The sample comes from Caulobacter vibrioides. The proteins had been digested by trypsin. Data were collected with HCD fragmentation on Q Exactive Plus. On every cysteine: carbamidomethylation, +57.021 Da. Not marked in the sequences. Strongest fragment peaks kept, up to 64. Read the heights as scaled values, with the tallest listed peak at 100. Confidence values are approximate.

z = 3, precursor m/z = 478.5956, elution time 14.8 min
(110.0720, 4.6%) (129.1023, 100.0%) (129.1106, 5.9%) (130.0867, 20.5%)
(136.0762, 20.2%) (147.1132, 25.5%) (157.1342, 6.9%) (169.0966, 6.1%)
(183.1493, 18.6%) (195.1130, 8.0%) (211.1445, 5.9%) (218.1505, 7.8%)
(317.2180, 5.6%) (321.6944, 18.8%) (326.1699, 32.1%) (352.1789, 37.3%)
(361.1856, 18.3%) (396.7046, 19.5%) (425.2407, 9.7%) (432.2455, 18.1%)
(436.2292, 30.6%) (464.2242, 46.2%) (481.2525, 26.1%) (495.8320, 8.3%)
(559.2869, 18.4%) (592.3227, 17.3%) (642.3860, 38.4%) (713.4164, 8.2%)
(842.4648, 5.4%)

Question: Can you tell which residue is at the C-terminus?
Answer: K, lysine.

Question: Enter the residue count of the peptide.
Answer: Its length is 13 residues.

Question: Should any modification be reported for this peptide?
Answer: No, there is none to report.

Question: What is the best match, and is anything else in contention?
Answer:
* RGSYKEAPIDVAK: 0.99

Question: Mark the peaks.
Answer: 129.1023: y1-H2O | 130.0867: y1-NH3 | 136.0762: imm. Y | 147.1132: y1 | 169.0966: int AP | 183.1493: int PI-CO | 211.1445: int PI | 218.1505: y2 | 317.2180: y3 | 321.6944: y6 2+ | 326.1699: int PID | 352.1789: b6-H2O 2+ | 361.1856: b6 2+ | 396.7046: b7 2+ | 425.2407: int PIDV | 432.2455: y4 | 436.2292: b8-H2O 2+ | 464.2242: b4 | 559.2869: b10 2+ | 592.3227: b5 | 642.3860: y6 | 713.4164: y7 | 842.4648: y8

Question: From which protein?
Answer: Multimodular transpeptidase-transglycosylase PBP 1A (pbp1A, A0A0H3C701), residues 227 to 239.

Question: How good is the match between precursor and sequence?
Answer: A theoretical m/z of 478.5964 puts the error at -1.7 ppm.

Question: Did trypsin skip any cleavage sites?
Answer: Missed after R1 and K5; count 2.

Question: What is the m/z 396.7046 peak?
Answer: Peak at m/z 396.7046, assigned b7 2+: the first 7 residues (RGSYKEA), charge 2+.